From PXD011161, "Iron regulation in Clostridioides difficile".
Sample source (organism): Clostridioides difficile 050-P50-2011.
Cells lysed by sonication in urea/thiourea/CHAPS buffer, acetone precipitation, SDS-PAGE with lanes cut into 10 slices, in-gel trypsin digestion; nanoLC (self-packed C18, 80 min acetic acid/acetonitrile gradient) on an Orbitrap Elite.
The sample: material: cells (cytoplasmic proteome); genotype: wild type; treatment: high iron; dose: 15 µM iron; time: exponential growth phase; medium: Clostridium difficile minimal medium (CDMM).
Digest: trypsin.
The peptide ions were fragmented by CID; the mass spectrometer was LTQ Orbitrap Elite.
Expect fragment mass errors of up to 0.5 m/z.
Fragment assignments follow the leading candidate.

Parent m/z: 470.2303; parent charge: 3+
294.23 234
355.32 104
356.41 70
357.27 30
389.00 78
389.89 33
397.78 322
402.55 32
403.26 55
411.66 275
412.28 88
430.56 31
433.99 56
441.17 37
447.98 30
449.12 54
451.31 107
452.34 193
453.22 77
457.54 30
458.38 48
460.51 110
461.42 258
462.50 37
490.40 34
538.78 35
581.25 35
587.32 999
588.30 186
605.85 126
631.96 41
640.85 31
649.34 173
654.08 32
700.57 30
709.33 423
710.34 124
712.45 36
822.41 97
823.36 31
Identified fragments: 490.40 [y4]; 587.32 [y5]; 294.23 [y5^2]; 700.57 [y6]; 538.78 [y9^2]; 640.85 [y11^2]; 581.25 [b6]; 709.33 [b7]; 355.32 [b7^2]; 822.41 [b8]; 411.66 [b8^2]; 460.51 [b9^2]; 451.31 [b9-18^2]; 588.30 [y5 isotope]; 710.34 [b7 isotope]; 823.36 [b8 isotope]
Peptide: AGGFTM(ox)QLPVEDK (0.99)
Modifications: oxidation on M6
Formula: C61H97N15O21S
Error: -1.0 ppm
Intensity explained: 59%
Bond coverage: 6 of 12
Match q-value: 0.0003
Measured neutral mass: 1407.669 Da
Stretches of unproven order: A1-G2, G3-F4, T5-M6, V10-K13